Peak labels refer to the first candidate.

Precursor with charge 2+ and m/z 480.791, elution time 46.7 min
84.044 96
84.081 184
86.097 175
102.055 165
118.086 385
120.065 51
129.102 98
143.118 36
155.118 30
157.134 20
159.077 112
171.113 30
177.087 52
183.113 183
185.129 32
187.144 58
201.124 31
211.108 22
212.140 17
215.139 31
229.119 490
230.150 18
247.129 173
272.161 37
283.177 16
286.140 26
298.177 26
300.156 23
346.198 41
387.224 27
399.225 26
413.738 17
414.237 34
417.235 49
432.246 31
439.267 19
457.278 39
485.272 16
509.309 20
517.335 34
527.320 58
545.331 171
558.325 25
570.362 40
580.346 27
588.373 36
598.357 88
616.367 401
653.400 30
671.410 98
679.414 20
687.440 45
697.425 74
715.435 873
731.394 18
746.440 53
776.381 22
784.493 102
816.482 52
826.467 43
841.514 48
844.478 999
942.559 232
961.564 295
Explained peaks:
mz,ion
120.07,y1 +T
177.09,y2 +G
746.44,y8
215.14,b2 +TL
457.28,b5 +KGG
558.33,b6 +T
671.41,b7 +I
784.49,b8 +L
841.51,b9 +G
102.06,y1-H2O
159.08,y2-H2O
272.16,y3-H2O
439.27,b5-H2O
653.40,b7-H2O
187.14,a2
84.08,imm K-NH3
86.10,imm L/I
Candidate sequences: {"TLKGGTILGT": "99%"}
PTMs: none; Calculated monoisotopic mass: 959.5651 Da; Intensity explained: 19%; Backbone bonds with an ion: 6 of 9; Source protein: Kanadaptin (SLC4A1AP, Q9BWU0)

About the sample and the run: In terms of species, the sample is from Homo sapiens. Sample conditions: run type: fraction series; strain: SK-N-MC expressing HLA-A*02:01; material: cells; health: Ewing sarcoma; treatment: untreated; extract: HLA class I peptides (bb7.2 immunoprecipitation); fraction: 7. Note that the peptides were measured with no protease digestion. The instrument in this experiment was Orbitrap Fusion.